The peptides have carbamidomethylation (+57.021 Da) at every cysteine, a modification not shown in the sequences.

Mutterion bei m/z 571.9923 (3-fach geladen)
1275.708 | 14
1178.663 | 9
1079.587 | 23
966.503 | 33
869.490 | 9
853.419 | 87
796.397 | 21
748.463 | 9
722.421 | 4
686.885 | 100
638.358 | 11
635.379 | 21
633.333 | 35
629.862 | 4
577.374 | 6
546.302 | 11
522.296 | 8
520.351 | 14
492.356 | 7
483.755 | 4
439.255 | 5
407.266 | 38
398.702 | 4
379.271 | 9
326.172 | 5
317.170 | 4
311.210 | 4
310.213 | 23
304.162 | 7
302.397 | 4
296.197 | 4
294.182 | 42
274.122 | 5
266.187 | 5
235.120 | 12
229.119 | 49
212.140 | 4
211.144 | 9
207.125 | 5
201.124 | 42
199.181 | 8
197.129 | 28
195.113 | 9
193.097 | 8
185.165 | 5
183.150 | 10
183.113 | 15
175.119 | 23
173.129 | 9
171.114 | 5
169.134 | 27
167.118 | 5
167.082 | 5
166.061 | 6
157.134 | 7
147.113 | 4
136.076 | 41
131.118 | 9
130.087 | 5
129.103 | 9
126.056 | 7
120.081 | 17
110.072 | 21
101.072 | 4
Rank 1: IDIPPVLLGYSK(gg)ER [0.99]
Precursor error: +5.2 ppm | Bonds covered: 12 of 13 | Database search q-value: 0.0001 | Measured neutral mass: 1712.955 Da
Identified fragments: 136.076: Imm-Y, 167.118: int PP-CO, 169.134: int PV-CO, 171.114: int LG, 175.119: y1, 183.150: int IP-CO, 195.113: int PP, 197.129: int PV, 201.124: a2, 211.144: int IP, 229.119: b2, 294.182: int PPV, 304.162: y2, 310.213: int PVL, 317.170: y4^2, 326.172: int DIP, 398.702: y5^2, 407.266: int IPPV, 439.255: b4, 483.755: y7^2, 520.351: int PPVLL, 546.302: y3, 577.374: int PPVLLG, 633.333: y4, 635.379: b6, 638.358: y10^2, 686.885: y11^2, 748.463: b7, 796.397: y5, 853.419: y6, 966.503: y7, 1079.587: y8, 1178.663: y9, 1275.708: y10

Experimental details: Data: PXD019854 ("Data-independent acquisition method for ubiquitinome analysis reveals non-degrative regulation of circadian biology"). The origin of the sample is Homo sapiens. Sample details: strain: U2OS; material: cells; treatment: MG132 (proteasome inhibitor); dose: 10 µM; time: 4 h; medium: DMEM with 10% fetal bovine serum; extract: diGly (K-ε-GG) antibody enrichment; fraction: pool P1. The proteins underwent trypsin digestion. MS2 spectra: HCD, acquired on Q Exactive.